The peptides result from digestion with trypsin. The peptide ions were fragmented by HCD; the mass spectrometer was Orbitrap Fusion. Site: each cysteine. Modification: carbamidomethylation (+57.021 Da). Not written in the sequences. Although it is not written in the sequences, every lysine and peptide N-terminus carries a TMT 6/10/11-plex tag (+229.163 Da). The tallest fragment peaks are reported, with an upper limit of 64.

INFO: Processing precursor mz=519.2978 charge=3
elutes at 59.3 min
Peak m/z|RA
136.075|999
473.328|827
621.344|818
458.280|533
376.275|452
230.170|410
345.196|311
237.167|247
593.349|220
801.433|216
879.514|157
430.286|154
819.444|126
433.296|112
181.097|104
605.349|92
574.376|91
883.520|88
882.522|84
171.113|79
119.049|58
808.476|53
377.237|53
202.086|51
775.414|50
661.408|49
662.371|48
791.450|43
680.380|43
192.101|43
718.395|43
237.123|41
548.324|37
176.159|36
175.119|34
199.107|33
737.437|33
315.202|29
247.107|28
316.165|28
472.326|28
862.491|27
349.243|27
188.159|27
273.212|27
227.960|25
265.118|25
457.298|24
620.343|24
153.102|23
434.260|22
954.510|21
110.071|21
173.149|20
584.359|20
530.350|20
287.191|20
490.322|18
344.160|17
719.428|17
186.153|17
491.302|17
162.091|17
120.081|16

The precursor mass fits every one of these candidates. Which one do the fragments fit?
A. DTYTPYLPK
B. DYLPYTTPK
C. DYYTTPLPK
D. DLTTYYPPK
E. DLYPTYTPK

E, peptide DLYPTYTPK. A count of matched b and y ions gives 4 for A, 7 for B, 4 for C, 5 for D and 10 for E.

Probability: 0.99
What each peak is: imm(Y) at 136.075 | internal PT-28 at 171.113 | internal PT-18 at 181.097 | internal PT at 199.107 | intact tag at 230.170 | internal TY-28 at 237.123 | y2(2+) at 237.167 | internal TY-18 at 247.107 | internal TY at 265.118 | b1 at 345.196 | y1 at 376.275 | a2 at 430.286 | b2 at 458.280 | y2 at 473.328 | y3 at 574.376 | a3 at 593.349 | b3 at 621.344 | b4 at 718.395 | y4-18 at 719.428 | y4 at 737.437 | a5 at 791.450 | b5-18 at 801.433 | b5 at 819.444